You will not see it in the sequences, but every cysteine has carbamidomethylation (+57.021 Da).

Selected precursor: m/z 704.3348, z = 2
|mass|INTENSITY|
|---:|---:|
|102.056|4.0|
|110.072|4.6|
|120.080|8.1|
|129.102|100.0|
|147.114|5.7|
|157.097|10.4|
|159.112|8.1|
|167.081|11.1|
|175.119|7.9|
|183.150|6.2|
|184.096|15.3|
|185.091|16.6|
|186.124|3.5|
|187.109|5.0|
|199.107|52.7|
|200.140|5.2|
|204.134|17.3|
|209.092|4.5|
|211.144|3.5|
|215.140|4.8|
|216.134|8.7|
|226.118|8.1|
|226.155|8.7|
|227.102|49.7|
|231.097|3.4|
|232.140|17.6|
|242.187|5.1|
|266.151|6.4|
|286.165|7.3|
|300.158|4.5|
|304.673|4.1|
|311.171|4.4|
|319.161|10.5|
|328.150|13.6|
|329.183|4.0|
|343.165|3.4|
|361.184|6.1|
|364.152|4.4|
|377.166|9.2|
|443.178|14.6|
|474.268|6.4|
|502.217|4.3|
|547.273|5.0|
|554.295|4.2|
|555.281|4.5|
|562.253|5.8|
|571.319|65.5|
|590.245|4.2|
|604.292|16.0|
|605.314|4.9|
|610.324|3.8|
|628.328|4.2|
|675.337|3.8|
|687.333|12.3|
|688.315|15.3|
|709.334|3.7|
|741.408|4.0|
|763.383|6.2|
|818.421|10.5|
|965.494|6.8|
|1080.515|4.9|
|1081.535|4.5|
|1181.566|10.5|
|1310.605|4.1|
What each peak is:
immonium E 102.056
immonium F 120.080
y1-H2O 129.102
y1 147.114
y2-H2O 186.124
y2-NH3 187.109
a2 199.107
y2 204.134
b2-H2O 209.092
b2 227.102
a3 300.158
y3 319.161
b3 328.150
int TDF 364.152
b4 443.178
int TGK[Succinyl]D 502.217
y4 547.273
a5 562.253
b5 590.245
y5 604.292
y6-H2O 687.333
y6-NH3 688.315
y7 818.421
y8 965.494
y9 1080.515
y10 1181.566
y11 1310.605
Putative peptide: PETDFLTGK[Succinyl]DGK
Match confidence: 0.90
Calculated monoisotopic mass: 1406.6565 Da | Intensity explained: 57% | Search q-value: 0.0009 | From protein: Aconitate hydratase, mitochondrial (Aco2, Q99KI0) | Location: 509-520 | Organism: Mus musculus | Neutral mass: 1406.655 Da | Specificity: one end was not made by the enzyme

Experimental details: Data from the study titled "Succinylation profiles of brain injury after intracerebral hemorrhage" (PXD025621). Organism: Mus musculus. Brain tissue lysed in urea buffer with nicotinamide and trichostatin A, trypsin-digested, succinyllysine peptides enriched with antibody beads, C18 ZipTip desalting; EASY-nLC 1200 reverse-phase gradient, Q Exactive HF(-X) data-dependent HCD, label-free quantification. The sample: strain: C57BL/6; material: brain tissue; treatment: sham (saline injection); time: 3 days after surgery; extract: succinyllysine-enriched peptides. Proteins were digested with trypsin. Precursors were fragmented using HCD; instrument: Q Exactive HF.